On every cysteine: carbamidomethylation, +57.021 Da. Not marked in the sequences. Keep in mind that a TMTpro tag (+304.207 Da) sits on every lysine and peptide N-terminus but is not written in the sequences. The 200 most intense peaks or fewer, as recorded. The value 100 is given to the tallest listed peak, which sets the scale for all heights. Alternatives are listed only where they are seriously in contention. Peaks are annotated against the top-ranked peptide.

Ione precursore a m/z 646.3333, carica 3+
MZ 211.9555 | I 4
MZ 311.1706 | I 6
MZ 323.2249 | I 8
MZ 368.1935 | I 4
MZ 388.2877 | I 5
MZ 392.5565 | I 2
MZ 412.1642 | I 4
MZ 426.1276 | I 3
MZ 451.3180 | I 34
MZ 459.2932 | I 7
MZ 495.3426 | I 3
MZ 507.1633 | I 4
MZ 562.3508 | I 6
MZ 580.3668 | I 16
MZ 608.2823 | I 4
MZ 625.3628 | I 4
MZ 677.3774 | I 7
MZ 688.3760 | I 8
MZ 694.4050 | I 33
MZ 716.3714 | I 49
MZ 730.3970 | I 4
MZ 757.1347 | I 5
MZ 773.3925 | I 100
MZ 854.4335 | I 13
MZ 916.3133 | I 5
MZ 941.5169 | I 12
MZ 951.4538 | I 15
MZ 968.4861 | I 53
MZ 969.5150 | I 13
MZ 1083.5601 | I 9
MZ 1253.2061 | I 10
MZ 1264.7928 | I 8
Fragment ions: 311.1706: int PVN, 368.1935: int GPVN, 412.1642: int PPCG, 451.3180: y1, 459.2932: b2, 562.3508: y2-H2O, 580.3668: y2, 608.2823: int PPCGPV, 677.3774: y3-NH3, 688.3760: a4, 694.4050: y3, 716.3714: b4, 773.3925: b5, 854.4335: y4, 941.5169: a7, 951.4538: y5-NH3, 968.4861: y5, 969.5150: b7, 1083.5601: b8
Interpretation: GPPCGPVNCNEK
Match confidence: 99%
Lower-ranked matches: none close
Modified residues: only the fixed ones | Elemental formula: C69[13C]14H135N19[15N]4O25S2 | Theoretical neutral mass: 1935.9792 Da | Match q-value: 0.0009 | Protein match: Proteasome activator complex subunit 1 (PSME1, Q06323) | Residues: 98-109

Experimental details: Organism: Homo sapiens. Sample details: run type: fraction series; extract: whole proteome (no phospho-enrichment); tmt channels: vehicle (DMSO) or ALK inhibitor (AL1), monoculture or coculture with fibroblasts, 4 replicates each; fraction: 12. The proteins underwent trypsin digestion. What were the spectra measured on? Q Exactive.